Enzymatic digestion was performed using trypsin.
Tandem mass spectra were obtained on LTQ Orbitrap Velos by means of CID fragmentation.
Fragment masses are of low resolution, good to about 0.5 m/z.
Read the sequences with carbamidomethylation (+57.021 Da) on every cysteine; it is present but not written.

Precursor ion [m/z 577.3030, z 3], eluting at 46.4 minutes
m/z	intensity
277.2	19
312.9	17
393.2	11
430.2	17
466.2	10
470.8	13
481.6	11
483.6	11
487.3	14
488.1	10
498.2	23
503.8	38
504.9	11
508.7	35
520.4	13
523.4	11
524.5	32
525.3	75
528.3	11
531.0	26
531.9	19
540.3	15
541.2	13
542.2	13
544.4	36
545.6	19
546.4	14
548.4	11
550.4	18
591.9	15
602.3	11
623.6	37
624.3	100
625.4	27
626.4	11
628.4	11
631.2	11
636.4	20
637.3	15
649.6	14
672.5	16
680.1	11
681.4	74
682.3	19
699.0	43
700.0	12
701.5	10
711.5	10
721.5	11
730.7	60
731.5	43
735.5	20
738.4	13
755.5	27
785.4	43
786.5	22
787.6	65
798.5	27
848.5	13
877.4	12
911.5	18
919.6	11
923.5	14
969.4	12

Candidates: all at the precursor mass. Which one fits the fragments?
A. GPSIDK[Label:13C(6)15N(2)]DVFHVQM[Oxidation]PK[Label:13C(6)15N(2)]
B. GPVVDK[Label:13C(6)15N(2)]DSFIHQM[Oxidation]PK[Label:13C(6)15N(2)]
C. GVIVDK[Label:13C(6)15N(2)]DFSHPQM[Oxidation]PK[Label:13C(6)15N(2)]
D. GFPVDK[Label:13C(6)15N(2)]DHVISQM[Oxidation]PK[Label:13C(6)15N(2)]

The peptide is GVIVDK[Label:13C(6)15N(2)]DFSHPQM[Oxidation]PK[Label:13C(6)15N(2)] (C).

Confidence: almost certain
Peaks accounted for:
312.9  y5++
466.2  b5-H2O
498.2  y8++
525.3  y13+++
602.3  b11++ or b6-H2O
623.6  y10++
624.3  y5
625.4  y5 13C
681.4  y11++
730.7  y12++
735.5  b7
787.6  y13++
848.5  y7
969.4  b9